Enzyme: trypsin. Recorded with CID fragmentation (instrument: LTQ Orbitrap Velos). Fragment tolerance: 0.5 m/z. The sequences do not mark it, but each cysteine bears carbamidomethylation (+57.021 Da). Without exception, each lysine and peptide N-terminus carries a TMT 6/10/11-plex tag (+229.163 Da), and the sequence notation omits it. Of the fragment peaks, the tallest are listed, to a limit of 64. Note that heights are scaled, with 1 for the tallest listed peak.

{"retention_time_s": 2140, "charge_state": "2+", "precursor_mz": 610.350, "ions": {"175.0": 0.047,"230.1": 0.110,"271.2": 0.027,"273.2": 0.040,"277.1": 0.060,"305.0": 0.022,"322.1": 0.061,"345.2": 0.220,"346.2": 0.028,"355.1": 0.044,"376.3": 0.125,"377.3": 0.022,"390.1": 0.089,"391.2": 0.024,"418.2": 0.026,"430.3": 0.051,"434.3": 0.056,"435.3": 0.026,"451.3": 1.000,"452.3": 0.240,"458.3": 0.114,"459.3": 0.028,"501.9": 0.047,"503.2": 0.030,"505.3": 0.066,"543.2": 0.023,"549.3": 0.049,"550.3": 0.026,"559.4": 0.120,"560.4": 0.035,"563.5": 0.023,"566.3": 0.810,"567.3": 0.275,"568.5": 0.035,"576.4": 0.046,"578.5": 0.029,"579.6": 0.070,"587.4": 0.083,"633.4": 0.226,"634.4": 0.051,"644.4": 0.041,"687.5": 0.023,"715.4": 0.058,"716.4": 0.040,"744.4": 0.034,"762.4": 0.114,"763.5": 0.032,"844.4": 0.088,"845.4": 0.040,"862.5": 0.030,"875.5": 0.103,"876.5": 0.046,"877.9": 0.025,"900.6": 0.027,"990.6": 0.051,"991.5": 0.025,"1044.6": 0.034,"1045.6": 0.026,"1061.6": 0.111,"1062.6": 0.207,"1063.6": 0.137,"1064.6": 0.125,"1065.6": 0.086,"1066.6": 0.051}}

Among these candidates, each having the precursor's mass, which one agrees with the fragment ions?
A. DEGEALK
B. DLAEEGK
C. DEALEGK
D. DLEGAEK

Selected: D, DLEGAEK. The number of matched b and y ions is 5 for A, 7 for B, 4 for C and 12 for D.

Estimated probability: 99%
Interpreted peaks: {"y_1": 376.3, "y_2": 505.3, "y_3": 576.4, "y_4": 633.4, "y_5": 762.4, "y_6": 875.5, "b_1": 345.2, "b_2": 458.3, "b_3": 587.4, "b_4": 644.4, "b_5": 715.4, "b_6": 844.4, "y_5-H2O": 744.4, "a_2": 430.3, "a_3 or y_3-NH3": 559.4, "y_1 M+1": 377.3, "b_2 M+1": 459.3, "y_4 M+1": 634.4, "y_5 M+1": 763.5, "b_6 M+1": 845.4, "y_6 M+1": 876.5}